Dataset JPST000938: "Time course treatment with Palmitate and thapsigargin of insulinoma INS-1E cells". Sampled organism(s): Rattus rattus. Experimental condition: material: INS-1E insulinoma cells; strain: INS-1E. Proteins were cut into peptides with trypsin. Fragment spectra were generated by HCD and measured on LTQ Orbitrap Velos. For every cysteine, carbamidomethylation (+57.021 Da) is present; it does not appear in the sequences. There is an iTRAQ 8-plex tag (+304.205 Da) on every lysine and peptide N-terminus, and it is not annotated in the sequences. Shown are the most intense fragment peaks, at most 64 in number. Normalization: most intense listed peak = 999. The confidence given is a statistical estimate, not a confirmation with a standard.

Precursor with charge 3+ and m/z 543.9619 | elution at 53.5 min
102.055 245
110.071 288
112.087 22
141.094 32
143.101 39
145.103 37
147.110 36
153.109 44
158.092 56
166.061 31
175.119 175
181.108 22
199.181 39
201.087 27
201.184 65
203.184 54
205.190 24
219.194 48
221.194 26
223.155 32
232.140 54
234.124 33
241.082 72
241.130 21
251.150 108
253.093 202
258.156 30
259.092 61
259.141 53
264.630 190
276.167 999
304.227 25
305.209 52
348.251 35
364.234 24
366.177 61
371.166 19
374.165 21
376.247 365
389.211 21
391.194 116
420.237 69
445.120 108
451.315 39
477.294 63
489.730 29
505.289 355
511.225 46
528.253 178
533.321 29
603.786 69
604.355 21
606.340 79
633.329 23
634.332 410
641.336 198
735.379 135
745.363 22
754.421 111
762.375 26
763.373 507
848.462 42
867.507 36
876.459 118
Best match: AEEELLLHDTR
Probability correct: 99%
PTMs: only the fixed ones; Chemical formula: C63[13C]7H116N19[15N]O24; Monoisotopic mass: 1628.8677 Da; Precursor mass error: -2.3 ppm; Share of listed intensity explained: 83%; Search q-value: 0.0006; Observed mass: 1628.864 Da
Explained peaks: {"102.055": "imm. E", "110.071": "imm. H", "112.087": "imm. R-NH3", "158.092": "y1-NH3", "175.119": "y1", "223.155": "LH-CO internal", "241.082": "EE-H2O internal", "251.150": "LH internal", "253.093": "HD internal", "258.156": "y2-H2O", "259.092": "EE internal", "259.141": "y2-NH3", "264.630": "y4++", "276.167": "y2", "305.209": "cleaved tag", "348.251": "a1", "364.234": "LLH internal", "366.177": "LHD internal", "374.165": "y3-NH3", "376.247": "b1", "391.194": "y3", "477.294": "a2", "505.289": "b2", "511.225": "y4-NH3", "528.253": "y4", "606.340": "a3", "634.332": "b3", "641.336": "y5", "735.379": "a4", "745.363": "b4-H2O", "754.421": "y6", "763.373": "b4", "848.462": "a5", "867.507": "y7", "876.459": "b5"}